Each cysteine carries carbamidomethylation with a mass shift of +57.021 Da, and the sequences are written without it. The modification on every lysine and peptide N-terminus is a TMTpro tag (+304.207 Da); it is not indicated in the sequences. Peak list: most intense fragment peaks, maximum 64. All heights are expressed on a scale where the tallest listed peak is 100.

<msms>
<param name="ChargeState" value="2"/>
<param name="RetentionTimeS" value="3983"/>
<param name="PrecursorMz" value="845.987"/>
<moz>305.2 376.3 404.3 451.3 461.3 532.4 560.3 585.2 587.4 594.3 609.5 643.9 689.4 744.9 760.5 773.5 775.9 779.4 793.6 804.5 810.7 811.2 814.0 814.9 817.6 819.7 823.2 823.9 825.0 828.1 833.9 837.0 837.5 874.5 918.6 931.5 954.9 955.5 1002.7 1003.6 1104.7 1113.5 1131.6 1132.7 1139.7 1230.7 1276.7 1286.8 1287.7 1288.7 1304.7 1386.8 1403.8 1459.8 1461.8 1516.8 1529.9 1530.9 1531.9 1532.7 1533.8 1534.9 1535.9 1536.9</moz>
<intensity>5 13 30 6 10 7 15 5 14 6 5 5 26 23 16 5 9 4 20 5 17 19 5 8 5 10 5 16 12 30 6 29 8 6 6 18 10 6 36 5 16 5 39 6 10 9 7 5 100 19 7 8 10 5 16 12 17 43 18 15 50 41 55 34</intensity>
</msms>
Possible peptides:
#1 VGVEAGTGETVVLR | firm, 99%
Modified residues: only the fixed ones
Formula: C67[13C]7H128N18[15N]2O24
Intensity explained: 46%
Bond coverage: 11 of 13
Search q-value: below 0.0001
Protein: OpcA, an allosteric effector of glucose-6-phosphate dehydrogenase, actinobacterial (KY5_1862, A0A291Q515)
Organism: Streptomyces formicae
Matched peaks:
587.4: y5
773.5: y7 +GE
874.5: y8 +T
931.5: y9 +G
1002.7: y10 +A
1131.6: y11 +E
1230.7: y12 +V
1287.7: y13 +G
404.3: b1 +V
461.3: b2 +G
560.3: b3 +V
689.4: b4 +E
760.5: b5 +A
817.6: b6 +G
918.6: b7 +T
1104.7: b9 +GE
1304.7: b11 +TV
1403.8: b12 +V
1516.8: b13 +L
1113.5: y11-H2O
1286.8: b11-H2O
376.3: a1
532.4: a3
1276.7: a11
837.0: precursor-H2O 2+
1003.6: y10 isotope
1132.7: y11 isotope
1288.7: y13 isotope

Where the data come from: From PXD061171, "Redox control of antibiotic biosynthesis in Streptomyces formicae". The material is from Streptomyces formicae. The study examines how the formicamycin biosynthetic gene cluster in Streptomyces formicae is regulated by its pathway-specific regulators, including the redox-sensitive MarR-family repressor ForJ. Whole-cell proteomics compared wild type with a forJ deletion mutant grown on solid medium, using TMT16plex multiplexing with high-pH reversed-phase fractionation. Sample conditions: material: whole-cell biomass; medium: SFM agar; time: 5 days growth. Protein digestion was performed with trypsin. Instrument used: Orbitrap Eclipse. Fragmentation used: CID. The fragment scans are low resolution (about ±0.5 m/z).